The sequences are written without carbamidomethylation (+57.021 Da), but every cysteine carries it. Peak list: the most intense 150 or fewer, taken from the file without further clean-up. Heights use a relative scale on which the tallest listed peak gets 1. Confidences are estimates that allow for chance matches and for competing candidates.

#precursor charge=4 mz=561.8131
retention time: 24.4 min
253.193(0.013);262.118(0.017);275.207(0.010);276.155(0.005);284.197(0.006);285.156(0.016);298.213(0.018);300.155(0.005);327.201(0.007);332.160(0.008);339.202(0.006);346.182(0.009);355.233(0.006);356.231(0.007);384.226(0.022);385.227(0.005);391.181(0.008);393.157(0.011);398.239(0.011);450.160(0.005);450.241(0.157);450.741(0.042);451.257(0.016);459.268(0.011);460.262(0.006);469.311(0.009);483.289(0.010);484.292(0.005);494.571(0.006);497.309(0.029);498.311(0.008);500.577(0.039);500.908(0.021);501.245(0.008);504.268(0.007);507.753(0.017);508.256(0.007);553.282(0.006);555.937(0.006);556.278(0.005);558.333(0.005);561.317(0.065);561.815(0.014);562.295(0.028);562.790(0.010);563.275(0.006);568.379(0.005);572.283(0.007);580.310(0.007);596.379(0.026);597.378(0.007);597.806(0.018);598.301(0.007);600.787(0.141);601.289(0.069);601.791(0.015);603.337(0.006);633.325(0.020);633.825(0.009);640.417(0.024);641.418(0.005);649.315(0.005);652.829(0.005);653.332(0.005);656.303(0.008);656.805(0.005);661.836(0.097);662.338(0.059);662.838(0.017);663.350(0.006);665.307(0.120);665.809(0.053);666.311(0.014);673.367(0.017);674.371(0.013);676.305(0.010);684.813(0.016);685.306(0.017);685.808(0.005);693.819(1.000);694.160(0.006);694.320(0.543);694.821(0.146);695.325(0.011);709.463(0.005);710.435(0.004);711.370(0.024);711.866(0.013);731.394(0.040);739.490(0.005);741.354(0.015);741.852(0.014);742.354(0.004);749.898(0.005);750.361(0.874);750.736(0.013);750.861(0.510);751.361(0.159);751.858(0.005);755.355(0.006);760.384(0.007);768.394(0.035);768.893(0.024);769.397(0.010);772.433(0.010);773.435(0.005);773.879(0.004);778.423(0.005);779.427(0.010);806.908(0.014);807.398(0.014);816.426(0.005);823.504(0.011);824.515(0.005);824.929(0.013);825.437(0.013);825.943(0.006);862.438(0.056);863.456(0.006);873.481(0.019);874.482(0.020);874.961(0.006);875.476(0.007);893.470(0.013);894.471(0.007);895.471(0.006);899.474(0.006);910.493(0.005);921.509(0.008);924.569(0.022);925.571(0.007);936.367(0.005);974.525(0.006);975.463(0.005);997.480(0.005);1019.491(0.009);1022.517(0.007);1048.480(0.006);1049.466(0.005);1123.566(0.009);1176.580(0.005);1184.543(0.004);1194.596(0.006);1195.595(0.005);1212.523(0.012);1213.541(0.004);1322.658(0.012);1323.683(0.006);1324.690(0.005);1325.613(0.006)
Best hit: LVGGVAVINVGAATETEMKEKK
ID confidence: very likely, 90%
Other contenders: nothing close
Calculated monoisotopic mass: 2243.2195 Da
Precursor error: +1.7 ppm
Intensity explained: 11%
Bond coverage: 12 of 21
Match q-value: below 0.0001
Labelled peaks:
275.207	y2
893.470	y7
1022.517	y8
1123.566	y9
1194.596	y10
597.806	y10 2+
633.325	y11 2+
1322.658	y12
661.836	y12 2+
711.370	y13 2+
768.394	y14 2+
824.929	y15 2+
327.201	b4
497.309	b6
596.379	b7
709.463	b8
823.504	b9
553.282	y9-H2O 2+
652.829	y12-H2O 2+
816.426	y15-NH3 2+
469.311	a6
568.379	a7
561.815	precursor 4+
498.311	b6 isotope
597.378	b7 isotope
633.825	y11 2+ isotope
653.332	y12-H2O 2+ isotope
662.338	y12 2+ isotope
662.838	y12 2+ 2nd isotope
711.866	y13 2+ isotope
768.893	y14 2+ isotope
769.397	y14 2+ 2nd isotope
824.515	b9 isotope
825.437	y15 2+ isotope
825.943	y15 2+ 2nd isotope
894.471	y7 isotope
895.471	y7 2nd isotope
1195.595	y10 isotope
Likely co-fragmented peptide: NFMGAVIDEK (2+), giving b2 262.118, y2 276.155, y3 391.181, b3 393.157, y4 504.268, y5 603.337, y6 674.371, y7 731.394, y8 862.438

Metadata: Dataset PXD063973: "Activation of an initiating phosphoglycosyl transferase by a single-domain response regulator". Sample organism: Myxococcus xanthus DK 1622. Sample details: strain: DK1622 background; material: cells. Proteins were digested with trypsin. How were the spectra acquired? On Orbitrap Exploris 480, using HCD.